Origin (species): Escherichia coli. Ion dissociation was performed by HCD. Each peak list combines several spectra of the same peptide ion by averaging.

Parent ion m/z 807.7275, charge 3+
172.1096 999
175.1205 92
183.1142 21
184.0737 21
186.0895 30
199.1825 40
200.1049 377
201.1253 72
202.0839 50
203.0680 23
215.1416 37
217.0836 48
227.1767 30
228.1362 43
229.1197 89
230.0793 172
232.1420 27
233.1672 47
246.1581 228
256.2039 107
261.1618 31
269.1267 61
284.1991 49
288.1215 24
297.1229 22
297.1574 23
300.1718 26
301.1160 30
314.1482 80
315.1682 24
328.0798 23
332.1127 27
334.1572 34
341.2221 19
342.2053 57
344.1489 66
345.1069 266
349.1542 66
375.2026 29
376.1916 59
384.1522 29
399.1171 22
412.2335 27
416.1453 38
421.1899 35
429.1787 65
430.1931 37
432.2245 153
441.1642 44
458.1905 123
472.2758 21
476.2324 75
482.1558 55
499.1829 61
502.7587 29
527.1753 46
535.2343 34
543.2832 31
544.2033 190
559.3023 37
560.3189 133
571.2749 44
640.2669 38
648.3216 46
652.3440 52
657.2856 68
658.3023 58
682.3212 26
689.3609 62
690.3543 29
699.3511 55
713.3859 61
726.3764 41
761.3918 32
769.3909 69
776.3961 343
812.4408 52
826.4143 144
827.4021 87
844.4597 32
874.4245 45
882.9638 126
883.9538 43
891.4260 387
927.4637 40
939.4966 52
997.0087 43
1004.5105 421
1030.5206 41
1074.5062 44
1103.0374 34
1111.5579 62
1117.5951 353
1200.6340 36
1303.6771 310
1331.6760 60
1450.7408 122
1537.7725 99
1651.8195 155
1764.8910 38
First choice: [Carbamidomethyl]-AANDDLLNSFWLLDSEKGEAR
Conf.: 99%
Chemical formula: C105H161N29O37
Monoisotopic mass: 2420.1608 Da
Intensity explained: 80%
Residues whose order the peaks leave open: A1-A2
Fragment annotation: 175.12 = y1, 246.16 = y2, 375.20 = y3, 432.22 = y4, 560.32 = y5, 689.36 = y6, 776.40 = y7, 891.43 = y8, 1004.51 = y9, 502.76 = y9++, 1117.60 = y10, 559.30 = y10++, 1303.68 = y11, 652.34 = y11++, 1450.74 = y12, 1537.77 = y13, 769.39 = y13++, 1651.82 = y14, 826.41 = y14++, 1764.89 = y15, 882.96 = y15++, 939.50 = y16++, 997.01 = y17++, 1111.56 = y19++, 200.10 = b2, 314.15 = b3, 429.18 = b4, 544.20 = b5, 657.29 = b6, 1103.04 = y19-NH3++, 297.12 = b3-NH3, 527.18 = b5-NH3, 640.27 = b6-NH3, 172.11 = a2, 184.07 = internal-NS-H2O, 186.09 = internal-AN, 199.18 = internal-LL-CO, 201.13 = internal-DL-CO, 202.08 = internal-NS, 203.07 = internal-DS, 217.08 = internal-SE, 227.18 = internal-LL, 228.14 = internal-LN, 229.12 = internal-DL, 230.08 = internal-ND, 297.16 = internal-LNS-H2O, 300.17 = internal-WL, 301.12 = internal-AND, 315.17 = internal-LNS, 332.11 = internal-DSE, 334.16 = internal-FW, 341.22 = internal-LLN, 342.21 = internal-DLL, 344.15 = internal-DDL, 345.11 = internal-NDD, 349.15 = internal-NSF, 416.15 = internal-ANDD, 421.19 = internal-SFW, 458.19 = internal-NDDL, 535.23 = internal-NSFW, 690.35 = y6 M+1